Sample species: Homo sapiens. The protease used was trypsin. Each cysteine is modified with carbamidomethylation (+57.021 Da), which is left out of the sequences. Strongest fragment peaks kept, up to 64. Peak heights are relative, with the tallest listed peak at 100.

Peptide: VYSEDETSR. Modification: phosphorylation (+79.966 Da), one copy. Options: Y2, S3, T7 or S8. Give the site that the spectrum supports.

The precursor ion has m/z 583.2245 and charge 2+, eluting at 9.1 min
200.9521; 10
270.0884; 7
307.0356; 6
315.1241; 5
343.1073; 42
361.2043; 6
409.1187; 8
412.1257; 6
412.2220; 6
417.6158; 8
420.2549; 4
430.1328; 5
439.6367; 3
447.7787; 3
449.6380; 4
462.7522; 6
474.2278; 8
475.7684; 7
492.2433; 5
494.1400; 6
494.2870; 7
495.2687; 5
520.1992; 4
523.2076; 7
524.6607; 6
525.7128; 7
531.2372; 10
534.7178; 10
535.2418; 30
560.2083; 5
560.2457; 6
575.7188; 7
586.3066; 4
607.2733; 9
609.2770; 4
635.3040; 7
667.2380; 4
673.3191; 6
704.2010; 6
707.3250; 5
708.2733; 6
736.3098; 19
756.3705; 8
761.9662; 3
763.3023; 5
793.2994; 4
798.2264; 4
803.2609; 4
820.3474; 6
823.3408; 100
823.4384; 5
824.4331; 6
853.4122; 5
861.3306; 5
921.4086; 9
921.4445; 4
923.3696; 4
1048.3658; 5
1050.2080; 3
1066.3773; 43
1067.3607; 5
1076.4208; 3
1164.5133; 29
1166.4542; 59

Judged by b2 at 343.1073 and y7 at 823.3408, the fit is to Y2 and not to S3. The signal assigned to b2 at 343.1073, y6 at 736.3098 and y7 at 823.3408 is compatible with Y2 and not with T7. Checked against b2 at 343.1073, y6 at 736.3098 and y7 at 823.3408: Y2 fits, no fit for S8. Y2 carries the modification: VY(+79.97)SEDETSR.

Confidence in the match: confident
Explained peaks: 343.1073: b2; 412.1257: b3-H2O; 430.1328: b3; 474.2278: y4-H2O; 492.2433: y4; 607.2733: y5; 736.3098: y6; 803.2609: b6; 823.3408: y7; 1048.3658: y8-H2O; 1066.3773: y8